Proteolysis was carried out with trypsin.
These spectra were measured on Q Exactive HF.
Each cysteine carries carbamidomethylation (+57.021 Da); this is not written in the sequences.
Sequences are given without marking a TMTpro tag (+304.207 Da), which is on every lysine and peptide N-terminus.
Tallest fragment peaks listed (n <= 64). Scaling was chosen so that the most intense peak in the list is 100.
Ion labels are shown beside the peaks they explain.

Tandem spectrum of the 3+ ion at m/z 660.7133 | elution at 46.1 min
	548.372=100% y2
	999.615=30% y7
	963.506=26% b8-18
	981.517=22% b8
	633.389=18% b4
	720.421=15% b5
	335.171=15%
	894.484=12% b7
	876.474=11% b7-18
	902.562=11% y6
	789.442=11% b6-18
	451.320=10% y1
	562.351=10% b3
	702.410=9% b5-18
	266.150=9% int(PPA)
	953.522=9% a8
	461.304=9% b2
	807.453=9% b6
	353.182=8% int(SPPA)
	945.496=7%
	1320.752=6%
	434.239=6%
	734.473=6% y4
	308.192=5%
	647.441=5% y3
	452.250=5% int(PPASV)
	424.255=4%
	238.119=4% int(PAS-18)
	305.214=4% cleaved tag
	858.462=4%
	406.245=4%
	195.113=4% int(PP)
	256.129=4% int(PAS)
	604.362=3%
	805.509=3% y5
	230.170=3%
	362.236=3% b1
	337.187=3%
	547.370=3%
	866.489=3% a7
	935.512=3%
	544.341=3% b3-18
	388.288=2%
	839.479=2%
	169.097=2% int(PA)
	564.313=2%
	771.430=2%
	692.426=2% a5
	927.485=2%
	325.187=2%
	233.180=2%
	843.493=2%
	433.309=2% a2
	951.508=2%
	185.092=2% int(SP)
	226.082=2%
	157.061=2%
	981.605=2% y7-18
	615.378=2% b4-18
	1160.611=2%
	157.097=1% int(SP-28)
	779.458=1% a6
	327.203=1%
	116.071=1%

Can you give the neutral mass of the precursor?
The m/z less the proton mass (1.00728), all multiplied by 3, is 1979.118 Da.

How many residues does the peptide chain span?
It has 15 residues.

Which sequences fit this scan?
GVTASSSSPPASVPK
Probability correct: 0.99

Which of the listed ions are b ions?
b1, b2, b3, b4, b5, b6, b7 and b8.